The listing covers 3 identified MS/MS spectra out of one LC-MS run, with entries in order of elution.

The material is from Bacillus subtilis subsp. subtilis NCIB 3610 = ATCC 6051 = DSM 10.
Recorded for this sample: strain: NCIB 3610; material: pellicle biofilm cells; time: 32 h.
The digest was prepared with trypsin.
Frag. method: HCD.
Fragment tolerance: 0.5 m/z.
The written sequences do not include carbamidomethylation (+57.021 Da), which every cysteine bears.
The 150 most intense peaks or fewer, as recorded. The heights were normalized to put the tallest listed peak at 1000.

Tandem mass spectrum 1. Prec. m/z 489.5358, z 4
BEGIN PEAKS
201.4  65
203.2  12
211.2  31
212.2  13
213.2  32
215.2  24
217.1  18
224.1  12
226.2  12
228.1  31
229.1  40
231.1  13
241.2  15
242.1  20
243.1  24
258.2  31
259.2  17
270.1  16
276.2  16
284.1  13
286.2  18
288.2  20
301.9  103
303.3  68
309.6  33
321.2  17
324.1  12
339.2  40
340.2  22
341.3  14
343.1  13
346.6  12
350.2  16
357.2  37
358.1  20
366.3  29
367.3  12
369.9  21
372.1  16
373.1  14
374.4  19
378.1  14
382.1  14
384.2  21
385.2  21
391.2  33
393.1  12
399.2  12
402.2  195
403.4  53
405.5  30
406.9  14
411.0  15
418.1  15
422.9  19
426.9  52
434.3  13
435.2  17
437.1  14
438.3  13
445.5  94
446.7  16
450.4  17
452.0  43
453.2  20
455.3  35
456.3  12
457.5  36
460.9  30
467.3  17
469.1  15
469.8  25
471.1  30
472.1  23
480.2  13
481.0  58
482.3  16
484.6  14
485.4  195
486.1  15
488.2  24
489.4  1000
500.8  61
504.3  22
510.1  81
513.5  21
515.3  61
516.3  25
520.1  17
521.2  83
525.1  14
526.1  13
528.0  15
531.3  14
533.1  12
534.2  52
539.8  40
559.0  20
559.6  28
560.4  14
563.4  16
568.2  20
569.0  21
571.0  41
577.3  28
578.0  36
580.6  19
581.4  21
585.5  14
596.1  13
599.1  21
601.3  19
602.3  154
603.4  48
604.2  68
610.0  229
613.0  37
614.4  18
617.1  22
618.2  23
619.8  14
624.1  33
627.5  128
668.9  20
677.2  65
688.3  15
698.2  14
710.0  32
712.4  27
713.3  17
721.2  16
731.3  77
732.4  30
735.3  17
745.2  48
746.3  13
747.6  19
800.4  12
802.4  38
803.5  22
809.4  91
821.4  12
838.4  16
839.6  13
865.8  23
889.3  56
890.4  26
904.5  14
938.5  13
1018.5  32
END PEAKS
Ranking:
* KPLKLEEVESAESIVKR	99%
Calculated monoisotopic mass: 1954.1099 Da | Mass error: +2.1 ppm | Share of listed intensity explained: 29% | Protein: Glutamate synthase [NADPH] large chain (gltA, P39812) | Protein positions: 847-863 | Neutral mass: 1954.114 Da
Fragment assignments:
286.2 → y2-NH3
301.9 → y5(2+)
303.3 → y2
321.2 → b3-H2O
339.2 → b3
384.2 → y3-H2O
402.2 → y3
403.4 → y3 13C
445.5 → y8(2+)
467.3 → b4
510.1 → y9(2+)
515.3 → y4
516.3 → y4 13C
602.3 → y5
603.4 → y5 13C
610.0 → y16(3+)
613.0 → b11(2+)
677.2 → b12(2+)
688.3 → y12(2+)
731.3 → y6
732.4 → y6 13C
802.4 → y7
803.5 → y7 13C
809.4 → y14(2+)
821.4 → b7-NH3
838.4 → b7
1018.5 → y9

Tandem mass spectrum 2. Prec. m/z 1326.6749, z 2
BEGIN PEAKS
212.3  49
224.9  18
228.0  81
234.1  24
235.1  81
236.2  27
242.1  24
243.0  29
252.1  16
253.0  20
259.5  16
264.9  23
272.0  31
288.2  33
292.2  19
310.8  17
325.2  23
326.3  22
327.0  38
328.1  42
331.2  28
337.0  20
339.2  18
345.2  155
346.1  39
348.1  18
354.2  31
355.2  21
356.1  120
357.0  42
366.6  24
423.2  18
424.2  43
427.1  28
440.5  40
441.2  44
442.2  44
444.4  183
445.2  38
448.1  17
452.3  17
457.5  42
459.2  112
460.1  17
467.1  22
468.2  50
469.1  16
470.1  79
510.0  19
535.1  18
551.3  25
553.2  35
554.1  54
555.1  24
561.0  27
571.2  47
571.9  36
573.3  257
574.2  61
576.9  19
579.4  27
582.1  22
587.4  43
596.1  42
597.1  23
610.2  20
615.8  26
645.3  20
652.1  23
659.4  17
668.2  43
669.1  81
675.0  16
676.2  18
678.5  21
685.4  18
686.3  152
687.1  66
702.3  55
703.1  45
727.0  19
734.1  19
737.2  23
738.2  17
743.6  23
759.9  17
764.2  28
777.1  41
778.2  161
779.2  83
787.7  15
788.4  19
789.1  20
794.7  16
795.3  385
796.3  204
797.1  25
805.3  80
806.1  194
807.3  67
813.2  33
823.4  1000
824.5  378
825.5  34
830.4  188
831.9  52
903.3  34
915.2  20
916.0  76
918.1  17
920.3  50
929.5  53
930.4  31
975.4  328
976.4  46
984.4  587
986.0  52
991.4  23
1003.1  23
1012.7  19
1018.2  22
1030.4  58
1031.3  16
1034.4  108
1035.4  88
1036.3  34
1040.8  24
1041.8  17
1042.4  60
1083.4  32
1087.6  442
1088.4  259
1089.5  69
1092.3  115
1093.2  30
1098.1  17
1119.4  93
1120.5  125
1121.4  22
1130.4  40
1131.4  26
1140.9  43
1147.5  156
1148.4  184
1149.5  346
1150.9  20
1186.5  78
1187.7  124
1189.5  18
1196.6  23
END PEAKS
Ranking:
* NLQNTDHPNIVYGVGTVQEEVGLR	99%
Calculated monoisotopic mass: 2651.3303 Da | Mass error: +1.8 ppm | Share of listed intensity explained: 56% | Protein: Putative aminopeptidase YsdC (ysdC, P94521) | Protein positions: 196-219 | Neutral mass: 2651.335 Da
Fragment assignments:
228.0 → b2
288.2 → y2
345.2 → y3
356.1 → b3
357.0 → b3 13C
442.2 → a4
444.4 → y4
445.2 → y4 13C
470.1 → b4
553.2 → b5-H2O
571.2 → b5
573.3 → y5
574.2 → y5 13C
668.2 → b6-H2O
669.1 → b6-NH3
686.3 → b6
687.1 → b6 13C
702.3 → y6
795.3 → a7
805.3 → b7-H2O
823.4 → b7
824.5 → b7 13C
830.4 → y7
903.3 → b8-NH3
920.3 → b8
929.5 → y8
930.4 → y8 13C
984.4 → y18(2+)
1034.4 → b9
1035.4 → b9 13C
1087.6 → y10
1088.4 → y10 13C
1092.3 → y20(2+)
1130.4 → b10-NH3
1131.4 → b10-NH3 13C
1147.5 → b10
1149.5 → y21(2+)

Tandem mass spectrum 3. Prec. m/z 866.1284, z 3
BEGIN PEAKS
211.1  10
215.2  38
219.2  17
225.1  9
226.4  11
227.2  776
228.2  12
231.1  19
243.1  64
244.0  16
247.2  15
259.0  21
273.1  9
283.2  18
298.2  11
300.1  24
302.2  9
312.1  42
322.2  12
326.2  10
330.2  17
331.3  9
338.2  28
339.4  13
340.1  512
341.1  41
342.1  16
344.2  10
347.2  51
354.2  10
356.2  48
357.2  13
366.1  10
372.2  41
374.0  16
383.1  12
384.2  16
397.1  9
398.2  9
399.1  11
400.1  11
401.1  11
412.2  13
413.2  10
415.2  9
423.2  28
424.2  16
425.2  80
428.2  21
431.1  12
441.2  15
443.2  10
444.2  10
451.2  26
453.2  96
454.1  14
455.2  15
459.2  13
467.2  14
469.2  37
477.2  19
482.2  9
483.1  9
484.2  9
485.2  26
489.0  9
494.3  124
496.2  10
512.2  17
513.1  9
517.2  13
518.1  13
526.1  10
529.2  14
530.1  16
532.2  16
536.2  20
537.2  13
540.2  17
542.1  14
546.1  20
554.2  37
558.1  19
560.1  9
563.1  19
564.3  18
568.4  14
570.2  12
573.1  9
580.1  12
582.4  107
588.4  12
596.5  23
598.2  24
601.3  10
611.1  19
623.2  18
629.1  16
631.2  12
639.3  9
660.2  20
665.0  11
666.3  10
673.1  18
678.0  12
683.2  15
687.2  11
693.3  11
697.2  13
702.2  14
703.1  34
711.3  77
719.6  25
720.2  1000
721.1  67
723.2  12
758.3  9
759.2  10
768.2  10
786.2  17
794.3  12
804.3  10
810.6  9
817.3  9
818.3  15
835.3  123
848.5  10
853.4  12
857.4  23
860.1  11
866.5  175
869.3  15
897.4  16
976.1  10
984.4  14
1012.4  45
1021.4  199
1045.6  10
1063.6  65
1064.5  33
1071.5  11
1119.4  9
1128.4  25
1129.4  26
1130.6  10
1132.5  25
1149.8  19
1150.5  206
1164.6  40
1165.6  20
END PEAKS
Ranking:
* GELTEVFGTGTAAVVTPVGELNIHGK	90%
Calculated monoisotopic mass: 2595.3544 Da | Mass error: +3.4 ppm | Share of listed intensity explained: 6% | Protein: Branched-chain-amino-acid transaminase 1 (ilvE, O31461) | Protein positions: 293-318 | Neutral mass: 2595.363 Da
Fragment assignments:
300.1 → b3
425.2 → y8-H2O(2+)
582.4 → b12(2+)
1063.6 → y10
1064.5 → y10 13C
1164.6 → y11
1165.6 → y11 13C